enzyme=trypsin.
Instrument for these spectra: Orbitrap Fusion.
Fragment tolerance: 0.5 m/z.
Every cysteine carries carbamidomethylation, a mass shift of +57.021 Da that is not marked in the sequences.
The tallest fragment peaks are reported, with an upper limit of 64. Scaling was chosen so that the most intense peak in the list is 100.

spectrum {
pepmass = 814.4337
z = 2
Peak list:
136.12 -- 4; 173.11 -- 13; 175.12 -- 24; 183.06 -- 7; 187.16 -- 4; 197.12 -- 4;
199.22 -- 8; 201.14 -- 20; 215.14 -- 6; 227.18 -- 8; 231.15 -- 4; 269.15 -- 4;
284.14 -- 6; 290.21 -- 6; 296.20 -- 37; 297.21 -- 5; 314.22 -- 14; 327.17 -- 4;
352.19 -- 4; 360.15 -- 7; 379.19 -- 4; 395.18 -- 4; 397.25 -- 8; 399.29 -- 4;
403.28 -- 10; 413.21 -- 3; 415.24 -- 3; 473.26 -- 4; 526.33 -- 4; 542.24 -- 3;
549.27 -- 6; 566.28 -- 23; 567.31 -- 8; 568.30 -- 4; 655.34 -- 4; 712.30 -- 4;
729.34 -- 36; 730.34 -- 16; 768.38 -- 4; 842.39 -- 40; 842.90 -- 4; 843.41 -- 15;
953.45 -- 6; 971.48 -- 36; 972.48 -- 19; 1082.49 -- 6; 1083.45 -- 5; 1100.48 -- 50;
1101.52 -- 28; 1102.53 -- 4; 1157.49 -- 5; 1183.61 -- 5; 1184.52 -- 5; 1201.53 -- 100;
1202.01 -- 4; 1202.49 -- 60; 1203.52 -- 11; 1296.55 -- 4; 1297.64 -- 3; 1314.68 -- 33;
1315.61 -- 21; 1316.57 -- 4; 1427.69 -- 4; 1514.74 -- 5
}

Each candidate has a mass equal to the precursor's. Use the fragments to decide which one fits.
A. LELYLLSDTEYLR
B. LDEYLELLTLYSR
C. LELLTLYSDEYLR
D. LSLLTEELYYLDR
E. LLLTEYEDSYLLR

Answer: D

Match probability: 0.99
Peaks accounted for: 136.12 (imm(Y)) | 173.11 (a2) | 175.12 (y1) | 183.06 (b2-H2O) | 201.14 (b2) | 290.21 (y2) | 296.20 (b3-H2O) | 314.22 (b3) | 399.29 (a4) | 403.28 (y3) | 549.27 (y4-NH3) | 566.28 (y4) | 567.31 (y4 isotope) | 712.30 (y5-NH3) | 729.34 (y5) | 730.34 (y5 isotope) | 768.38 (b7-H2O) | 842.39 (y6) | 953.45 (y7-H2O) | 971.48 (y7) | 972.48 (y7 isotope) | 1082.49 (y8-H2O) | 1100.48 (y8) | 1101.52 (y8 isotope) | 1183.61 (y9-H2O) | 1201.53 (y9) | 1296.55 (y10-H2O) | 1314.68 (y10) | 1315.61 (y10 isotope) | 1427.69 (y11) | 1514.74 (y12)